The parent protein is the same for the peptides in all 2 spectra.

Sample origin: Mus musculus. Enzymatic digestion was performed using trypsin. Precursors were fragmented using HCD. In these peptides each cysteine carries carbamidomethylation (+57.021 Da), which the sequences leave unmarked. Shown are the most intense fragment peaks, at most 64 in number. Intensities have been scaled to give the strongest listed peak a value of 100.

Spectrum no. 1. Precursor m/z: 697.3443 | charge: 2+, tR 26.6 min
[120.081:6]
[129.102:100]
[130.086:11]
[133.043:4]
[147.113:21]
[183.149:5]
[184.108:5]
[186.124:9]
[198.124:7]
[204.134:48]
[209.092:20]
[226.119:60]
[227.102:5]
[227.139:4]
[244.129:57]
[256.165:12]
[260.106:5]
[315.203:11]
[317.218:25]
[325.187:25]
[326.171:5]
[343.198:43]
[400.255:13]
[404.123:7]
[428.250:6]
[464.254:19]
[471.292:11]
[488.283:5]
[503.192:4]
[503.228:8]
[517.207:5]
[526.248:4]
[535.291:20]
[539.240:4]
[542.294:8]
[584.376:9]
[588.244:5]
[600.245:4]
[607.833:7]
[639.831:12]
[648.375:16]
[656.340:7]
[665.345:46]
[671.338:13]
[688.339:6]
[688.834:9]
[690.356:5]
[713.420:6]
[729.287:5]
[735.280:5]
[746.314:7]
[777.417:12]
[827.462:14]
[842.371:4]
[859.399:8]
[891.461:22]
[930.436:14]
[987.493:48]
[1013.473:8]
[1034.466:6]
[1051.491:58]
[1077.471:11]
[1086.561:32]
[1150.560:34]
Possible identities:
- DKVCNELAM[+15.9949]LGK (almost certain, 99%)
Fragment matches: 147.113 is y1 | 204.134 is y2 | 317.218 is y3 | 464.254 is y4 | 535.291 is y5 | 648.375 is y6 | 777.417 is y7 | 891.461 is y8 | 1051.491 is y9 | 526.248 is y9(2+) | 1150.560 is y10 | 639.831 is y11(2+) | 244.129 is b2 | 343.198 is b3 | 503.228 is b4 | 746.314 is b6 | 859.399 is b7 | 930.436 is b8 | 1077.471 is b9 | 539.240 is b9(2+) | 129.102 is y1-18 | 130.086 is y1-17 | 186.124 is y2-18 | 400.255 is y4-64 | 471.292 is y5-64 | 584.376 is y6-64 | 713.420 is y7-64 | 827.462 is y8-64 | 987.493 is y9-64 | 1034.466 is y9-17 | 1086.561 is y10-64 | 607.833 is y11-64(2+) | 226.119 is b2-18 | 227.102 is b2-17 | 325.187 is b3-18 | 326.171 is b3-17 | 600.245 is b5-17 | 729.287 is b6-17 | 842.371 is b7-17 | 1013.473 is b9-64 | 315.203 is a3 | 665.345 is p-64(2+) | 688.339 is p-18(2+) | 688.834 is p-17(2+) | 260.106 is internal-VC | 404.123 is internal-CNE | 503.192 is internal-VCNE | 517.207 is internal-CNEL | 133.043 is imm(C(cam))

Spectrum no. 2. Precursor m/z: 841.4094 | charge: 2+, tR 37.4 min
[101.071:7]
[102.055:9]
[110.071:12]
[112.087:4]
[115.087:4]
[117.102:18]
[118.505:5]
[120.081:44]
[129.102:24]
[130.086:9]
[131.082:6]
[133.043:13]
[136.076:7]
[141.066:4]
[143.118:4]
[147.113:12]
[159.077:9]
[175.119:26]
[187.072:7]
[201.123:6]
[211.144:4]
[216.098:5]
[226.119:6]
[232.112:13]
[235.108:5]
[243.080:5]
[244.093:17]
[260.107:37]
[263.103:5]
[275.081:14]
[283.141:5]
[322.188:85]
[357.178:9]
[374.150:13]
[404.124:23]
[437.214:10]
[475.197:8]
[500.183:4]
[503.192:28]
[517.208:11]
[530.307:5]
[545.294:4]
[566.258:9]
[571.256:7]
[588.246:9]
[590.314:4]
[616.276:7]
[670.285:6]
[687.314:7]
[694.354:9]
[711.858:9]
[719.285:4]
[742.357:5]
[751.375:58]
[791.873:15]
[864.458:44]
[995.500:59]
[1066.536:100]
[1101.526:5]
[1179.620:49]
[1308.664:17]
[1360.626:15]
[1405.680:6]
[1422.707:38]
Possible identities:
- VCNELAMLGKEDFR (almost certain, 99%)
Fragment matches: 175.119 is y1 | 322.188 is y2 | 437.214 is y3 | 566.258 is y4 | 694.354 is y5 | 751.375 is y6 | 864.458 is y7 | 995.500 is y8 | 1066.536 is y9 | 1179.620 is y10 | 590.314 is y10(2+) | 1308.664 is y11 | 1422.707 is y12 | 711.858 is y12(2+) | 791.873 is y13(2+) | 260.107 is b2 | 374.150 is b3 | 503.192 is b4 | 616.276 is b5 | 687.314 is b6 | 1360.626 is b12 | 1405.680 is y12-17 | 670.285 is b6-17 | 232.112 is a2 | 475.197 is a4 | 216.098 is internal-NE-28 | 235.108 is internal-DF-28 | 244.093 is internal-NE | 263.103 is internal-DF | 275.081 is internal-CN | 357.178 is internal-NEL | 404.124 is internal-CNE | 517.208 is internal-CNEL | 102.055 is imm(E) | 112.087 is imm(R-17) | 120.081 is imm(F) | 133.043 is imm(C(cam))

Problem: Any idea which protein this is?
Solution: Vitamin D-binding protein (Gc, P21614).

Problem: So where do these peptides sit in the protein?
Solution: DKVCNELAMLGK (26-37), VCNELAMLGKEDFR (28-41).

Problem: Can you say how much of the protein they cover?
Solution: covered=16; length=476 residues; coverage=3%